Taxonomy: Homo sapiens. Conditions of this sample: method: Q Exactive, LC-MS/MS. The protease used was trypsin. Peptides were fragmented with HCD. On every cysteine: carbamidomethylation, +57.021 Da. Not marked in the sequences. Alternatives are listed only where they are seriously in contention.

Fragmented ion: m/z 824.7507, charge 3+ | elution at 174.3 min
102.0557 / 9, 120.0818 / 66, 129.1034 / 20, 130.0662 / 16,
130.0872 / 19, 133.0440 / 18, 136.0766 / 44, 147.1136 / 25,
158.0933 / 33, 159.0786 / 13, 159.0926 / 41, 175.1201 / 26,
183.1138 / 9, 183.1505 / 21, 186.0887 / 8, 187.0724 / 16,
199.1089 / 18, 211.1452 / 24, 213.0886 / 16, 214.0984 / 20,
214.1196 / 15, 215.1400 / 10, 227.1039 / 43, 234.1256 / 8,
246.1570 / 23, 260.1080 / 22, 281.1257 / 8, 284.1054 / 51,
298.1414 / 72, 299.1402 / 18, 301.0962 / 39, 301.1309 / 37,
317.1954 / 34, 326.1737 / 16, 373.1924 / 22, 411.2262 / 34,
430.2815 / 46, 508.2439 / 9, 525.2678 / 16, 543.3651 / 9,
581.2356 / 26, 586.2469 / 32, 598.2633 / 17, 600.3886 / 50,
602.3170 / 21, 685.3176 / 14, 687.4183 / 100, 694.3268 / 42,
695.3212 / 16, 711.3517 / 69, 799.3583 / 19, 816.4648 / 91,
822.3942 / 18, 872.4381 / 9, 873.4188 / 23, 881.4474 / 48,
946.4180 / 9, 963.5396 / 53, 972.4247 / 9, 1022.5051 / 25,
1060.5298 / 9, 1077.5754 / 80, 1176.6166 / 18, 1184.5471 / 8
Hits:
* WNPEALPSNTGEVNFQ[Deamidated]SGIIAAR [very high, 99%]
Monoisotopic mass: 2471.2081 Da; Protein match: Glycogen debranching enzyme (AGL, P35573); Protein positions: 680-702
Peak identities: 102.0557: immonium E, 120.0818: immonium F, 158.0933: y(1)-NH3, 159.0786: int. TG, 159.0926: immonium W, 175.1201: y(1), 183.1505: int. LP-CO, 187.0724: int. GE, 199.1089: int. PE-CO, 211.1452: int. LP, 214.1196: int. VN, 227.1039: int. PE, 246.1570: y(2), 284.1054: b(2)-NH3, 298.1414: int. PEA, 301.1309: b(2), 317.1954: y(3), 411.2262: int. PEAL, 430.2815: y(4), 543.3651: y(5), 581.2356: b(5)-NH3, 586.2469: int. PSNTGE, 598.2633: b(5), 600.3886: y(6), 687.4183: y(7), 694.3268: b(6)-NH3, 711.3517: b(6), 816.4648: y(8), 872.4381: y(17)-H2O++, 881.4474: y(17)++, 963.5396: y(9), 1077.5754: y(10)